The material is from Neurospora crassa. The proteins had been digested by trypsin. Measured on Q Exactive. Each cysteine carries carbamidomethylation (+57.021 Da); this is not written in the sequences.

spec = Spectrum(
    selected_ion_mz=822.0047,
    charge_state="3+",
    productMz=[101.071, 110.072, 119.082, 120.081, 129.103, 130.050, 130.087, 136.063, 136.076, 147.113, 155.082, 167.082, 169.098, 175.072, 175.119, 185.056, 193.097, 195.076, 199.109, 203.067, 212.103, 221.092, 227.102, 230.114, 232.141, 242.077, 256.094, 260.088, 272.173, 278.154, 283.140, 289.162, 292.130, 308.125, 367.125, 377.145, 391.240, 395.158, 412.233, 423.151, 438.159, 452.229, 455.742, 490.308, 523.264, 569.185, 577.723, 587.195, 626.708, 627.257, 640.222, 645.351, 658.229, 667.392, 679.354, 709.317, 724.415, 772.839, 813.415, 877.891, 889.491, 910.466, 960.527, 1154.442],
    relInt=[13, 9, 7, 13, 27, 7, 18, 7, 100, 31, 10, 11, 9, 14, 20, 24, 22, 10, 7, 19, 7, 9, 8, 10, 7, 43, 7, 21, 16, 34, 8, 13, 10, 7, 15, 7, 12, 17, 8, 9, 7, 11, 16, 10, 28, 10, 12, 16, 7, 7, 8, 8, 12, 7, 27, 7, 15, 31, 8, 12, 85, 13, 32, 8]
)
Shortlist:
* DSGYATQPEGEGGS[+79.9663]RDGDDVLMK (confidence 75%)
* DSGYAT[+79.9663]QPEGEGGSRDGDDVLMK (confidence 10%)
The doubt is over which residue is modified.
Protein match: Calcium/calmodulin-dependent protein kinase type I (camk-2, Q7RVS8); Neutral mass: 2462.992 Da
Matched peaks for the leading candidate: 147.113 y1; 278.154 y2; 391.240 y3; 490.308 y4; 203.067 b2; 260.088 b3; 423.151 b4; 129.103 y1-H2O; 130.087 y1-NH3; 709.317 y14-H3PO4^2; 185.056 b2-H2O; 242.077 b3-H2O; 175.072 a2; 395.158 a4; 292.130 GYA internal; 308.125 SGY internal; 101.071 imm(Q); 136.076 imm(Y)